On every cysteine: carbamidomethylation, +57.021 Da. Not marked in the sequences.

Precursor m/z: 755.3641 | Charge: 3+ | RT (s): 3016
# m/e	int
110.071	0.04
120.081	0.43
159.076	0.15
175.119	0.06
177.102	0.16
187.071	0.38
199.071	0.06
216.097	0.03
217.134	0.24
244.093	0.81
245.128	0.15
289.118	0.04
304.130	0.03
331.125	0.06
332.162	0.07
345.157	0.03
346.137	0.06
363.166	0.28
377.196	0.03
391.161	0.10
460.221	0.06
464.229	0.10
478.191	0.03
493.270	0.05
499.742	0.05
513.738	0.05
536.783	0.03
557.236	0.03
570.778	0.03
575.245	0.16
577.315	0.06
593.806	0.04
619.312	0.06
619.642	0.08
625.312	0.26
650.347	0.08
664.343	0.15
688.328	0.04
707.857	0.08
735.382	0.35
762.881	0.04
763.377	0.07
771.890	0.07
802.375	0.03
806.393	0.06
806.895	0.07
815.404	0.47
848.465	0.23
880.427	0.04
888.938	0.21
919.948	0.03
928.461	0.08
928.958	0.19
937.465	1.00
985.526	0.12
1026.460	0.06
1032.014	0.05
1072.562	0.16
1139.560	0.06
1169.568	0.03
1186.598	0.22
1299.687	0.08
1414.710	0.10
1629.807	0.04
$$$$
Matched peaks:
y(1) +R 175.12
y(3) +MA 377.20
y(4) +S 464.23
y(5) +L 577.32
y(6) +S 664.34
y(7) +A 735.38
y(8) +L 848.47
y(9) +H 985.53
y(9)++ 493.27
y(10) +S 1072.56
y(10)++ 536.78
y(11) +N 1186.60
y(11)++ 593.81
y(12) +I 1299.69
y(12)++ 650.35
y(13) +D 1414.71
y(13)++ 707.86
y(14)++ +Q 771.89
y(15) +S 1629.81
y(15)++ 815.40
y(16)++ +F 888.94
y(17)++ +P 937.47
b(2) +DA 187.07
b(3) +G 244.09
b(4) +F 391.16
y(11)-NH3 1169.57
y(14)-H2O++ 762.88
y(14)-NH3++ 763.38
y(15)-H2O++ 806.39
y(15)-NH3++ 806.90
y(16)-NH3++ 880.43
y(17)-H2O++ 928.46
y(17)-NH3++ 928.96
a(2) 159.08
a(3) 216.10
a(4) 363.17
FP-CO internal 217.13
FP internal 245.13
SQD internal 331.13
PFS internal 332.16
PFSQ internal 460.22
FSQD internal 478.19
PFSQD internal 575.25
PFSQDI internal 688.33
H immonium 110.07
F immonium 120.08
Potential peptides:
- DAGFPFSQDINSHLASLSMAR | confident, 99%
Calculated mass: 2263.0692 Da | Mass error: +0.6 ppm | Intensity explained: 86% | Bonds covered: 18 of 20 | Neutral mass: 2263.070 Da | Order taken from the database: D1-A2, M19-A20

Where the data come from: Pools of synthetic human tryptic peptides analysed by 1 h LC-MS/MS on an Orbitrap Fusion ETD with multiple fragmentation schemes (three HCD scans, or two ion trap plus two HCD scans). Conditions of this sample: run type: standard. Acquired with HCD fragmentation. These are synthetic peptides, not a digest.